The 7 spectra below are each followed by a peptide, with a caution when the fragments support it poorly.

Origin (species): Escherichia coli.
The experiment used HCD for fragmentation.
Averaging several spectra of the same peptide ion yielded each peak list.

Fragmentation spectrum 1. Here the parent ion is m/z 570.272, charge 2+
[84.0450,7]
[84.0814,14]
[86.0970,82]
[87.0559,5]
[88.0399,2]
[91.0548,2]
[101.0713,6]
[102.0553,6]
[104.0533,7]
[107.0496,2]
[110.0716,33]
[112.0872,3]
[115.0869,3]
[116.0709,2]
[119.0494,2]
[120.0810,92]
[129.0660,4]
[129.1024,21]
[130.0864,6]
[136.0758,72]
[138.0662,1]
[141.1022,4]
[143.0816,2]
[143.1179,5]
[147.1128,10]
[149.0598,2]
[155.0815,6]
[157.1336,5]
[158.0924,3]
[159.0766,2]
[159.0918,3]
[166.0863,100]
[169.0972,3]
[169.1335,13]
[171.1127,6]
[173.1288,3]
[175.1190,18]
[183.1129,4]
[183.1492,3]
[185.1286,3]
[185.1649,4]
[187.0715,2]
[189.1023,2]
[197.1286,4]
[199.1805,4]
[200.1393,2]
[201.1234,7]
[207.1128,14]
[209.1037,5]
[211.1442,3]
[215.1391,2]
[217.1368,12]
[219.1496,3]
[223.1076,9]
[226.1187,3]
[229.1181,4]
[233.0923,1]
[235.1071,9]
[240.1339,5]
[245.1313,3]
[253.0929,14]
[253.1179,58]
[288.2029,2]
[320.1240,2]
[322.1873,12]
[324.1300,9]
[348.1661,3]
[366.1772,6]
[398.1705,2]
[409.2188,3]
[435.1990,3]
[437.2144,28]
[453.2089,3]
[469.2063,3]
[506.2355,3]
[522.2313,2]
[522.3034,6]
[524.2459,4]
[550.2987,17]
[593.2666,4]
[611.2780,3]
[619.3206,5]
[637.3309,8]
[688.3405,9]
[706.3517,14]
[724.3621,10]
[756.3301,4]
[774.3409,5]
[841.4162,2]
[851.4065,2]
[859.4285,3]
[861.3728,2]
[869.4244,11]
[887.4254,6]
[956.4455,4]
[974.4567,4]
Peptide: IAHDISSYSF
Estimated confidence: 0.99
Fragment annotation:
166.0863 y1
120.0810 imm F
86.0970 imm L/I
136.0758 imm Y
253.1179 y2
110.0716 imm H
437.2144 b4
550.2987 b5
253.0929 internal HD
706.3517 b7-18
322.1873 b3
724.3621 b7
235.1071 y2-18
324.1300 internal AHD
637.3309 b6
201.1234 internal IS
887.4254 b8
366.1772 internal HDI
522.3034 a5
157.1336 a2
619.3206 b6-18
209.1037 internal AH
956.4455 b9-18
229.1181 internal DI
183.1129 internal IS-18
974.4567 b9
453.2089 internal HDIS
185.1286 b2
173.1288 internal IS-28
859.4285 a8
469.2063 y8-18^2
409.2188 a4
88.0399 imm D
398.1705 y3-18

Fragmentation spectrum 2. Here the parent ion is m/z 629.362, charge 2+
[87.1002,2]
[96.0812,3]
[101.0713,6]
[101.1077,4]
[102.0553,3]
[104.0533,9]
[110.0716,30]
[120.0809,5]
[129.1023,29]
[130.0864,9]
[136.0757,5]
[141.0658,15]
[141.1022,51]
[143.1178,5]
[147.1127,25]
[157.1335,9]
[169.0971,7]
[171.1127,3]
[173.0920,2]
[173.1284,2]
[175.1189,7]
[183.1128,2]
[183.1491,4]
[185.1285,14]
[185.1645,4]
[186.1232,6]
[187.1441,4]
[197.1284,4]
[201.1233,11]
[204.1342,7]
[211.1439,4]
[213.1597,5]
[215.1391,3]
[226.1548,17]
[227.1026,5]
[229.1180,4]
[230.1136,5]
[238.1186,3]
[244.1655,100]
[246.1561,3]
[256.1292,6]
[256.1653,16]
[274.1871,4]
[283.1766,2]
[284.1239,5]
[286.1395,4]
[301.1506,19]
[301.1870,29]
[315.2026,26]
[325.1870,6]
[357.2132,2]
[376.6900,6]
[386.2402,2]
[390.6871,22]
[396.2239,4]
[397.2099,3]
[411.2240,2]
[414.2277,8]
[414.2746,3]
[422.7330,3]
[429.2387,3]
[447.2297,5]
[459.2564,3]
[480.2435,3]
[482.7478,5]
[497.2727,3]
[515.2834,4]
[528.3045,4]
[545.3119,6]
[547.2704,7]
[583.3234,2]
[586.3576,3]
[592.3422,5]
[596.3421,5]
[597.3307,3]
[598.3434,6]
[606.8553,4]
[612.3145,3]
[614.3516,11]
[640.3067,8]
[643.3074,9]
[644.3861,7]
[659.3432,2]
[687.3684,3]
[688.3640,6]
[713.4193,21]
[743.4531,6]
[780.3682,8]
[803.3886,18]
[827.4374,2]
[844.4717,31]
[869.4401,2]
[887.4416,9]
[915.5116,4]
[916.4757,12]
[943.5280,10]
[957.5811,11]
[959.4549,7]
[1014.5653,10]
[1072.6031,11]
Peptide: KGDTLVQANLAK
Estimated confidence: 0.75
Alternative assignments: KGDLTVQANLAK [0.15]
The order of two neighbouring residues is in doubt.
Fragment annotation for the leading candidate:
129.1023 y1-18
147.1127 y1
301.1506 b3
201.1233 y2-17
614.3516 b6
1072.6031 y10
957.5811 y9
130.0864 y1-17
169.0971 b2-17
101.0713 imm Q
743.4531 y7
186.1232 b2
284.1239 b3-17
596.3421 b6-18
101.1077 a1
515.2834 b5
497.2727 b5-18
586.3576 a6
597.3307 b6-17

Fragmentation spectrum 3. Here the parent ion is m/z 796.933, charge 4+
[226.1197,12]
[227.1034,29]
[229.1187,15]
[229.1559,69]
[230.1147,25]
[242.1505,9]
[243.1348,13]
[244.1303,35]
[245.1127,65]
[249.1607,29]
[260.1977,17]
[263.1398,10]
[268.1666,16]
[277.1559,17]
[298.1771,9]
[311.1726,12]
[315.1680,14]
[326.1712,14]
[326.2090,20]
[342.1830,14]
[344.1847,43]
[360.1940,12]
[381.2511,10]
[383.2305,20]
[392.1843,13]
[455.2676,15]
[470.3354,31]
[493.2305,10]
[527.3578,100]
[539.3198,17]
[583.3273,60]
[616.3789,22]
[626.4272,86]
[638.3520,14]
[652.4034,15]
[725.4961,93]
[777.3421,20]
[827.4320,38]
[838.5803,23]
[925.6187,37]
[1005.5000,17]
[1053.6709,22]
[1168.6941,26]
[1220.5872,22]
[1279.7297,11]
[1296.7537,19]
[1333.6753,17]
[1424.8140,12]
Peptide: IYDTSSQPLSQILSQVQQDGASIVVGPLLK
Estimated confidence: 0.99
Fragment annotation:
527.3578 y5
725.4961 y7
626.4272 y6
925.6187 y9
470.3354 y4
249.1607 a2
1168.6941 y12
838.5803 y8
1220.5872 b11
1053.6709 y11
777.3421 b7-18
1296.7537 y13
539.3198 internal PLSQI
1005.5000 b9
1333.6753 b12
260.1977 y2
277.1559 b2
268.1666 internal GPL
652.4034 internal PLSQIL
315.1680 internal SQV
392.1843 b3
1424.8140 y14
226.1197 internal QP
1279.7297 y13-17
493.2305 b4
381.2511 internal GPLL
242.1505 internal QI
298.1771 internal PLS

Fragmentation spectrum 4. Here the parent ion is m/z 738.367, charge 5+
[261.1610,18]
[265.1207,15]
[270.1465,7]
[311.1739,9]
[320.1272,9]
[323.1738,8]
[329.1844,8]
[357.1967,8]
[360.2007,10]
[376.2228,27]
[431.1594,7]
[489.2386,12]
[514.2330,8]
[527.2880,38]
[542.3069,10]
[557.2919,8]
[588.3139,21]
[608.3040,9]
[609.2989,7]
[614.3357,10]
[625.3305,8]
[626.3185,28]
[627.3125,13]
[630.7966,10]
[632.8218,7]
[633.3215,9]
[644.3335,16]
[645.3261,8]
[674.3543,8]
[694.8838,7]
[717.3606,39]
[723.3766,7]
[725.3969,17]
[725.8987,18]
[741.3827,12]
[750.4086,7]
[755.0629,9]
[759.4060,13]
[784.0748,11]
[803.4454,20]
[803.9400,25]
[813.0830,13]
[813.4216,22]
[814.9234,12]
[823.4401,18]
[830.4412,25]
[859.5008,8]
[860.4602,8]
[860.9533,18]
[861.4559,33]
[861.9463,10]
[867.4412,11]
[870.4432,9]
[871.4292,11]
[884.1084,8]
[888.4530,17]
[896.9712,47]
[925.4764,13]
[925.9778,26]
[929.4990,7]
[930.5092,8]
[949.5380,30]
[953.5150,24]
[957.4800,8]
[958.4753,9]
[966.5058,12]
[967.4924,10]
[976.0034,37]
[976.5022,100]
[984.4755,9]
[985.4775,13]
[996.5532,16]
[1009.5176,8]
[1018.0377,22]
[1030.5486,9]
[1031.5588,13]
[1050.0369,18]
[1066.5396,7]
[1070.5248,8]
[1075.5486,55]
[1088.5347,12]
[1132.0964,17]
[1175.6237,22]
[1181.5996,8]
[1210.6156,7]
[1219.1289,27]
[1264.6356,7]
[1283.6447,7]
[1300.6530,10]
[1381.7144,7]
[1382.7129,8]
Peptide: INTVESPFAEYSSLDELFQETYKHEQLITQK
Estimated confidence: 0.99
Fragment annotation:
1075.5486 y17^2
896.9712 y14^2
717.3606 y17^3
626.3185 b6-18
1219.1289 y20^2
376.2228 y3
953.5150 y15^2
813.4216 y20^3 isotope
1018.0377 y16^2
261.1610 internal LF
823.4401 y13^2
1132.0964 y18^2
888.4530 b8
996.5532 y8
644.3335 b6
265.1207 internal TY
627.3125 b6-18 isotope
813.0830 y20^3
759.4060 y12^2
741.3827 b7
814.9234 y13-17^2
1088.5347 b10
867.4412 y21^3
871.4292 b8-17
784.0748 y19^3
1300.6530 y21^2
755.0629 y18^3
870.4432 b8-18
311.1739 b3-18
645.3261 b6 isotope
1009.5176 y16-17^2
329.1844 b3
859.5008 y7
860.4602 a8
557.2919 b5
1070.5248 b10-18
723.3766 b7-18
1066.5396 y17-18^2
1210.6156 y20-17^2
750.4086 y12-18^2
694.8838 y11^2

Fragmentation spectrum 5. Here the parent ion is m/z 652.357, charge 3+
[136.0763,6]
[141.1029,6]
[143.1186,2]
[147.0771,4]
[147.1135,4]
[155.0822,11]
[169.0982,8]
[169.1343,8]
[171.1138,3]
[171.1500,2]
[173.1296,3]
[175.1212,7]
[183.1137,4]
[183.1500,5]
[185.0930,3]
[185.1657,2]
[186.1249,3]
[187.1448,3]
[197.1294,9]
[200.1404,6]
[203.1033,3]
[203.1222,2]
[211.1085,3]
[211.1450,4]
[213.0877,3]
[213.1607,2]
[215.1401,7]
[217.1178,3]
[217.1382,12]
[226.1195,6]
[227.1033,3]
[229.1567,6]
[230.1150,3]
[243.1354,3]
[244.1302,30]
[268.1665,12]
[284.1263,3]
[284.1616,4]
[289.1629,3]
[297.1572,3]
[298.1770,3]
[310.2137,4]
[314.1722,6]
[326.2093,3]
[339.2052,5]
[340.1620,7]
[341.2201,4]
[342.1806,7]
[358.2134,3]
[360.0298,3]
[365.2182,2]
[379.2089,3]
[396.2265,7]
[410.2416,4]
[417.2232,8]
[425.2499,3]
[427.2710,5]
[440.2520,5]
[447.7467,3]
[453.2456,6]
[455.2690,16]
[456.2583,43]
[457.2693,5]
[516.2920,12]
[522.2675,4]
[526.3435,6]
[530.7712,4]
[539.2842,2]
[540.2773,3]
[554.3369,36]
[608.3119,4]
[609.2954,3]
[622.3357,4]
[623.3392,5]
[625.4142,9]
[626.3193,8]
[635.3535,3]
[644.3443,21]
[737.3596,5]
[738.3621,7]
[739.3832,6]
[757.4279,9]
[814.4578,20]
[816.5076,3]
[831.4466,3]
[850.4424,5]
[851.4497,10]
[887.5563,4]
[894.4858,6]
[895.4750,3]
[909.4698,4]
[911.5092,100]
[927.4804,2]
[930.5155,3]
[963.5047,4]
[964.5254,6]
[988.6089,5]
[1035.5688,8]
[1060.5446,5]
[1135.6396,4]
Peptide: INLSESLTSVPGLQVQNR
Estimated confidence: 0.99
Fragment annotation:
911.5092 y8
456.2583 y8^2
814.4578 y7
268.1665 internal PGL
516.2920 y4
626.3193 b6-18
417.2232 y3
396.2265 internal PGLQ
342.1806 internal VQN
175.1212 y1
200.1404 a2
894.4858 y8-17
341.2201 b3
284.1616 internal SVP
410.2416 b4-18
211.1085 b2-17
895.4750 y8-17 isotope
289.1629 y2
447.7467 y8-17^2
540.2773 b5-17
927.4804 b9-18
539.2842 b5-18

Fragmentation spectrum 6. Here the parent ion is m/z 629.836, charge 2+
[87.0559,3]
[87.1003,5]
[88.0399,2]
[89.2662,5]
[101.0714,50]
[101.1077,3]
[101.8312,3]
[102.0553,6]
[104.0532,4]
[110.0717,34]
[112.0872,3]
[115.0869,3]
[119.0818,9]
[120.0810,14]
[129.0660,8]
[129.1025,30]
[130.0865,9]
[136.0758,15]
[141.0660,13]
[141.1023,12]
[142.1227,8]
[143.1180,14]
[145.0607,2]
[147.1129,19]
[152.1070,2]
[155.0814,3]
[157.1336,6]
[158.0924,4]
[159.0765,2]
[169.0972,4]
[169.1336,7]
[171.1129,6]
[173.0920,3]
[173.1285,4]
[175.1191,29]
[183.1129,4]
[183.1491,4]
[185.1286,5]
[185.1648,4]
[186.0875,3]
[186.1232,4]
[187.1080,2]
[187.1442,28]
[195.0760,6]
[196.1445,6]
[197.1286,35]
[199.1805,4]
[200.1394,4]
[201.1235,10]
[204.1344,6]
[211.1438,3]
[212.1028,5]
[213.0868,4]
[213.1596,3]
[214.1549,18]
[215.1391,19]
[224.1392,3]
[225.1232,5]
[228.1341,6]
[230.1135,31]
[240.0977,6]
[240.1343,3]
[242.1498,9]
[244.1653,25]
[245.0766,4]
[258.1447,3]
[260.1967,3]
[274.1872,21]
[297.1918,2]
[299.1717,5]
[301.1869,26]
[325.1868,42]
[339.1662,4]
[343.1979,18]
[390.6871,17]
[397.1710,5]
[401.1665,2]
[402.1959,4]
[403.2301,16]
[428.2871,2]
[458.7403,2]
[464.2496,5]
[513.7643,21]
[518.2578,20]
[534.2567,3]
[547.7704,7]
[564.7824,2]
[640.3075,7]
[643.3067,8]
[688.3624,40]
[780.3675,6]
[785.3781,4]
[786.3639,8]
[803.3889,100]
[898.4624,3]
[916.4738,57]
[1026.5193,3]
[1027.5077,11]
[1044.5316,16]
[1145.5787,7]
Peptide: ITQIN[Deamidated]GIDEVR
Estimated confidence: 0.99
Fragment annotation:
803.3889 y7
916.4738 y8
101.0714 imm Q
325.1868 b3-18
688.3624 y6
197.1286 b2-18
230.1135 internal TQ
175.1191 y1
187.1442 a2
513.7643 y9-18^2
274.1872 y2
518.2578 y4
215.1391 b2
343.1979 b3
214.1549 internal QI-28
403.2301 y3
1044.5316 y9
143.1180 internal GI-28
1027.5077 y9-17
242.1498 internal QI
786.3639 y7-17
1145.5787 y10
171.1129 internal GI
102.0553 imm E
212.1028 internal TQ-18
402.1959 y7^2
245.0766 internal DE
158.0924 y1-17
785.3781 y7-18
898.4624 y8-18
1026.5193 y9-18
112.0872 imm R-17
458.7403 y8^2
88.0399 imm D
401.1665 internal N[Deamidated]GID
564.7824 y10-17^2

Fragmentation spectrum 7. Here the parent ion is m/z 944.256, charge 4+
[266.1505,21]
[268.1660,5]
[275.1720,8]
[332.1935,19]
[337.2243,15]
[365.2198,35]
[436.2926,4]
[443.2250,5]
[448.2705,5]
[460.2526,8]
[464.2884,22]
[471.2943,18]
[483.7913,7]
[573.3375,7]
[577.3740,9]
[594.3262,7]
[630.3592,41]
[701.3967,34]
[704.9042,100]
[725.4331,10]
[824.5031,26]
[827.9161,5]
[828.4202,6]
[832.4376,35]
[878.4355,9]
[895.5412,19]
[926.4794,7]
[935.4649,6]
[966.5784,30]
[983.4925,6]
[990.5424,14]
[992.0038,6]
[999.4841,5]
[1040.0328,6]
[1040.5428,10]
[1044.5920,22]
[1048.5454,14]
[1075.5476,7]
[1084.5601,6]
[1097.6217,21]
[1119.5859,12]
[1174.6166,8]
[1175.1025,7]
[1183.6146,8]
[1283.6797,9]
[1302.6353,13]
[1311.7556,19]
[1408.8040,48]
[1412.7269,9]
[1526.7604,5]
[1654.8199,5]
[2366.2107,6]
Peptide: IVRNELVAAMGEENQTLNLAAQPPAVVLMAGLQGAGK
Estimated confidence: 0.99
Fragment annotation:
704.9042 y15^2
1408.8040 y15
630.3592 y7
832.4376 y9
365.2198 internal PPAV
701.3967 y8
966.5784 b9
824.5031 b7
464.2884 internal PPAVV
1044.5920 y11
1097.6217 b10
266.1505 internal PPA
332.1935 y4
1311.7556 y14
895.5412 b8
1048.5454 b19^2
1119.5859 b21^2
1040.5428 b19-17^2 isotope
725.4331 b6
878.4355 b16^2
1283.6797 b12
1412.7269 b13
577.3740 internal PPAVVL
1183.6146 b22^2
275.1720 y3
460.2526 y5
1174.6166 b22-18^2
573.3375 y6
1175.1025 b22-17^2
483.7913 b9^2
926.4794 b17-17^2
1075.5476 b20-17^2
2366.2107 b22
1040.0328 b19-17^2
983.4925 b18-17^2
992.0038 b18^2
828.4202 b15^2 isotope
443.2250 y5-17
1526.7604 b14
1654.8199 b15
448.2705 b8^2
827.9161 b15^2
268.1660 internal PAV